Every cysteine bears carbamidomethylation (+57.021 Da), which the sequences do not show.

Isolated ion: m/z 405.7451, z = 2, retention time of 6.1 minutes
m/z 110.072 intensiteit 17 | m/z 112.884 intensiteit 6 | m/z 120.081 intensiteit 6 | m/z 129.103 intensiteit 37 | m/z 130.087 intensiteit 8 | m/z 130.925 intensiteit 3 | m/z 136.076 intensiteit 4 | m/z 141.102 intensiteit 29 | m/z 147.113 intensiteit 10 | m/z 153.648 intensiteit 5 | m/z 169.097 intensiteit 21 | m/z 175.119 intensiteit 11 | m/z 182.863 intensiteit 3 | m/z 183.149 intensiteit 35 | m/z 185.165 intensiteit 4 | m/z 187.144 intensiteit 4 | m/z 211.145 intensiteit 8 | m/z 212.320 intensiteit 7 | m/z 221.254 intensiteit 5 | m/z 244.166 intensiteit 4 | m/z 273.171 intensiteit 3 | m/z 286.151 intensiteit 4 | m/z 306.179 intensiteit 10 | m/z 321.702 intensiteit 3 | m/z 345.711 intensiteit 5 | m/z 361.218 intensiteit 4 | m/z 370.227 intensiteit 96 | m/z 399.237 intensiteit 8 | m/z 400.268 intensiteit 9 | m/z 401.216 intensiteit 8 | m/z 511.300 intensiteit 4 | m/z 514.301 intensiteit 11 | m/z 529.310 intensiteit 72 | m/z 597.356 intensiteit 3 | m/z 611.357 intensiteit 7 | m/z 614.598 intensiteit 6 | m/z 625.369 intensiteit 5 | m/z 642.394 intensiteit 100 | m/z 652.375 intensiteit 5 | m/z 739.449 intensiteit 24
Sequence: APIERPK - 0.99
Modifications: none; Elemental formula: C36H63N11O10; Precursor error: -0.4 ppm; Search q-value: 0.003; Neutral mass: 809.476 Da
Ions assigned:
129.103 → y1-18
130.087 → y1-17
141.102 → a2
147.113 → y1
169.097 → b2
183.149 → int. PI-28
211.145 → int. PI
244.166 → y2
286.151 → int. ER
321.702 → y5(2+)
361.218 → y6-18(2+)
370.227 → y6(2+)
399.237 → int. IER
400.268 → y3
511.300 → y4-18
529.310 → y4
625.369 → y5-17
642.394 → y5
739.449 → y6

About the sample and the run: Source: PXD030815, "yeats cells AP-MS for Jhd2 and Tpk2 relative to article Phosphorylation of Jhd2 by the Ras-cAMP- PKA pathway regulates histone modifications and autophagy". The sample was taken from Saccharomyces cerevisiae. The digestion used trypsin. MS/MS on Q Exactive HF, fragmentation by HCD.